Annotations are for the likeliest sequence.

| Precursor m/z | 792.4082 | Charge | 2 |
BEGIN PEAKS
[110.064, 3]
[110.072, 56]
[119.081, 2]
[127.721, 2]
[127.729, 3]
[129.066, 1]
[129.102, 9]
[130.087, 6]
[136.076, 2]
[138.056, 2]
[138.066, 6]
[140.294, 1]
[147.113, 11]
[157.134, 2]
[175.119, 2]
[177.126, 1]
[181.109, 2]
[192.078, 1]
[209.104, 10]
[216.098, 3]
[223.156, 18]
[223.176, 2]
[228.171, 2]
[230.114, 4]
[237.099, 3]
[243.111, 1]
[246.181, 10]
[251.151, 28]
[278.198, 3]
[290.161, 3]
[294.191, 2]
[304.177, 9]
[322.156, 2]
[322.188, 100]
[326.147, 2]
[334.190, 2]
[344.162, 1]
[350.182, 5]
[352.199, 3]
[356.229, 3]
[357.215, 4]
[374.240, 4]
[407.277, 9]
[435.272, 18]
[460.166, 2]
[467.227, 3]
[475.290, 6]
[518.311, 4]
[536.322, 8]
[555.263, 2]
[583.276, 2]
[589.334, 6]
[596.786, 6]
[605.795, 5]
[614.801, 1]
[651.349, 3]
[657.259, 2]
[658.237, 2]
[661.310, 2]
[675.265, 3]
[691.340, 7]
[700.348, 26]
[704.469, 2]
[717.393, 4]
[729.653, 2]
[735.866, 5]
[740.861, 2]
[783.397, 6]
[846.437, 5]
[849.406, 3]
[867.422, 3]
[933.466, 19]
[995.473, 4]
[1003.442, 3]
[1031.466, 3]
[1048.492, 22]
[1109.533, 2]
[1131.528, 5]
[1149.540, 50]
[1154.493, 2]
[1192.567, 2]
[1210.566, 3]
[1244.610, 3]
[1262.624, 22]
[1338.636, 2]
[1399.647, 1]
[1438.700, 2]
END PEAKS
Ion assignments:
- 147.113: y1
- 246.181: y2
- 374.240: y3
- 475.290: y4
- 589.334: y5
- 717.393: y6
- 846.437: y7
- 933.466: y8
- 467.227: y8++
- 1048.492: y9
- 1149.540: y10
- 1262.624: y11
- 700.348: y12++
- 735.866: y13++
- 322.188: b3
- 435.272: b4
- 536.322: b5
- 651.349: b6
- 867.422: b8
- 995.473: b9
- 1109.533: b10
- 555.263: b10++
- 1210.566: b11
- 605.795: b11++
- 1338.636: b12
- 129.102: y1-H2O
- 130.087: y1-NH3
- 228.171: y2-H2O
- 356.229: y3-H2O
- 357.215: y3-NH3
- 1031.466: y9-NH3
- 1131.528: y10-H2O
- 1244.610: y11-H2O
- 691.340: y12-H2O++
- 304.177: b3-H2O
- 518.311: b5-H2O
- 849.406: b8-H2O
- 1192.567: b11-H2O
- 596.786: b11-H2O++
- 661.310: b12-NH3++
- 157.134: a2
- 294.191: a3
- 407.277: a4
- 783.397: p-H2O++
- 181.109: int AH-CO
- 209.104: int AH
- 216.098: int NT
- 223.156: int HL-CO
- 230.114: int TQ
- 243.111: int QN
- 251.151: int HL
- 334.190: int HLT-H2O
- 352.199: int HLT
- 460.166: int N[Deamidated]SEQ
- 110.072: imm H
Top hit: LAHLTN[Deamidated]SEQNTQVK
Probability: 0.99
PTMs: deamidation on N6 | Chemical formula: C66H110N20O25 | Backbone bonds with an ion: 13 of 13 | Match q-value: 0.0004 | Neutral mass: 1582.802 Da

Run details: Recorded for this sample: material: dried whole insect powder. The peptides result from digestion with trypsin. Measured on Q Exactive HF.